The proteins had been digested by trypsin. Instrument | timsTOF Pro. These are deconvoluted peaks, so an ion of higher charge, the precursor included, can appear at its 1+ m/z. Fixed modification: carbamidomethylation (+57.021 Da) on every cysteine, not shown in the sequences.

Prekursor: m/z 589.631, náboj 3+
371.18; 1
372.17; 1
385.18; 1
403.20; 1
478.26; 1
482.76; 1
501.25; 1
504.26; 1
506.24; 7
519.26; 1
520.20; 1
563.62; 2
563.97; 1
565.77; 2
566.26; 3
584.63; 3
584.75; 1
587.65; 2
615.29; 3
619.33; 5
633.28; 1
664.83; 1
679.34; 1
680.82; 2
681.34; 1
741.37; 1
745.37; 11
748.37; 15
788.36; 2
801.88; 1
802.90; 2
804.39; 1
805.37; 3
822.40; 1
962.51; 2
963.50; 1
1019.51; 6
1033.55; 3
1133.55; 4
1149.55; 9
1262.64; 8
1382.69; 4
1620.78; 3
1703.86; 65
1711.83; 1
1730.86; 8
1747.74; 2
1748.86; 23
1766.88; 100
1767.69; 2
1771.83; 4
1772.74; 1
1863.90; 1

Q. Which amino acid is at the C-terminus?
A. The residue is lysine (K).

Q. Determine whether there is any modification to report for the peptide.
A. Yes, it has oxidation on M3 and hydroxyisobutyrylation on K8.

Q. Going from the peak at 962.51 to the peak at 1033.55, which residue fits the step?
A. A difference of 71.04 is observed; it matches alanine (A), residue mass 71.04.

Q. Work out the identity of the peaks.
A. y4 = 506.24, y5 +L = 619.33, y6 +E = 748.37, y7 +K[+86.0368] = 962.51, y8 +A = 1033.55, b4 = 520.20, b5 +L = 633.28, b7 +TA = 805.37, b7^2 = 403.20, b8 +K[+86.0368] = 1019.51, b13 = 1620.78, b5-H2O = 615.29, b7-NH3 = 788.36, b8-H2O^2 = 501.25, b9-H2O^2 = 565.77, b9-NH3^2 = 566.26, b13-H2O^2 = 801.88, parent = 1766.88

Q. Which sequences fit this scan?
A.
* EKM[+15.9949]DLTAK[+86.0368]ELTEEK 0.90

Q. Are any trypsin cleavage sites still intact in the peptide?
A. 1 missed: after K2.

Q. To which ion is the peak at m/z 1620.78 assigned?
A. At m/z 1620.78 the ion is b13, which denotes the first 13 residues (EKMDLTAKELTEE), charge 1+.

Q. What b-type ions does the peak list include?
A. b4, b5, b7, b8 and b13.